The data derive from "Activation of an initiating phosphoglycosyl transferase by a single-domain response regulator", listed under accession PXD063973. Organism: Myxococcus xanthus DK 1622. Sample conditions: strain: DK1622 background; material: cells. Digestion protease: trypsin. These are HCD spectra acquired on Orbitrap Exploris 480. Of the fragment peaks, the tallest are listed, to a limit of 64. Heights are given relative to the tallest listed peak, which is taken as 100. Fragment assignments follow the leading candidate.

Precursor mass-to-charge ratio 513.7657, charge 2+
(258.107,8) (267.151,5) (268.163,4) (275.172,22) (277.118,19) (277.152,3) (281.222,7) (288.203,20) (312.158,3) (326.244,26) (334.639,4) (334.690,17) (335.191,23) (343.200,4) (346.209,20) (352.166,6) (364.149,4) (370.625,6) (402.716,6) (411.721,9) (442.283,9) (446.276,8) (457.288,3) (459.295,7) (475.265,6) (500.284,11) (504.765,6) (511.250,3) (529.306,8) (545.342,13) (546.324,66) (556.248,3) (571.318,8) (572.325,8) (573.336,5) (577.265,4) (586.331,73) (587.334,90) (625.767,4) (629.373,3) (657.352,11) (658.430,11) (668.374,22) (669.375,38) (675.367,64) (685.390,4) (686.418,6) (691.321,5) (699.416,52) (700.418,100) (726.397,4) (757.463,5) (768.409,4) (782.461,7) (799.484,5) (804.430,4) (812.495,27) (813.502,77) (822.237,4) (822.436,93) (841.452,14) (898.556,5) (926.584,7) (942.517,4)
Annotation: [(275.172, "y3"), (346.209, "y4"), (352.166, "b3"), (364.149, "int FES"), (402.716, "y8-H2O 2+"), (411.721, "y8 2+"), (459.295, "y5"), (504.765, "parent-H2O 2+"), (546.324, "y6"), (657.352, "y7-H2O"), (675.367, "y7"), (804.430, "y8-H2O"), (822.436, "y8")]
Peptide call: GFFESLAGAK, 99%
Modifications: none; Elemental formula: C48H71N11O14; Theoretical neutral mass: 1025.5182 Da; Explained intensity: 28%; Taxon: Myxococcus xanthus; Neutral mass: 1025.517 Da; Cleavage: one end was not made by the enzyme